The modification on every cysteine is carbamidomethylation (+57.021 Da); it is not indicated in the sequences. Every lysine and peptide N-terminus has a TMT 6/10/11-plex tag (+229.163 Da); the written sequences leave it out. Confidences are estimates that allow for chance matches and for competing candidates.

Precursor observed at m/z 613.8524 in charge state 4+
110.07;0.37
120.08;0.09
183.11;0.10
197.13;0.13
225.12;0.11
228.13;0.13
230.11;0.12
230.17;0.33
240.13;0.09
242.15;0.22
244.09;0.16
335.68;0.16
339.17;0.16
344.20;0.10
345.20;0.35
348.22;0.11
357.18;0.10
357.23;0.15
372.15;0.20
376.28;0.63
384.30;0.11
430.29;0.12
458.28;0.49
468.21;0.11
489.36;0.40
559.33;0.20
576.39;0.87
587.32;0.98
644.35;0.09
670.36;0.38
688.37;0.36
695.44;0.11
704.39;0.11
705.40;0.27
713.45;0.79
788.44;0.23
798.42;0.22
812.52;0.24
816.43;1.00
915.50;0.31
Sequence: DLETQVIQLNEQVHSLK, probability 99%
Share of listed intensity explained: 88%
Backbone bonds with an ion: 11 of 16
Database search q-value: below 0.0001
Protein's organism: Homo sapiens
Precursor neutral mass: 2451.380 Da
Residues whose order the peaks leave open: I7-Q12
Fragment assignments: 110.07 is imm(H), 228.13 is int. QV, 230.11 is int. TQ, 230.17 is intact tag, 242.15 is int. IQ, 244.09 is int. NE, 339.17 is int. LNE-H2O, 345.20 is b1+, 348.22 is y4-H2O++, 357.18 is int. LNE, 357.23 is y4++, 372.15 is int. NEQ, 376.28 is y1+, 430.29 is a2+, 458.28 is b2+, 489.36 is y2+, 559.33 is a3+, 576.39 is y3+, 587.32 is b3+, 670.36 is b4-H2O+, 688.37 is b4+, 695.44 is y4-H2O+, 704.39 is y10-NH3++, 713.45 is y4+, 788.44 is a5+, 798.42 is b5-H2O+, 812.52 is y5+, 816.43 is b5+, 915.50 is b6+

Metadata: The sample originates from Homo sapiens. Conditions of this sample: run type: fraction series; material: cells; fraction: 4. Digestion enzyme: trypsin. Tandem mass spectra were obtained on Q Exactive HF by means of HCD fragmentation.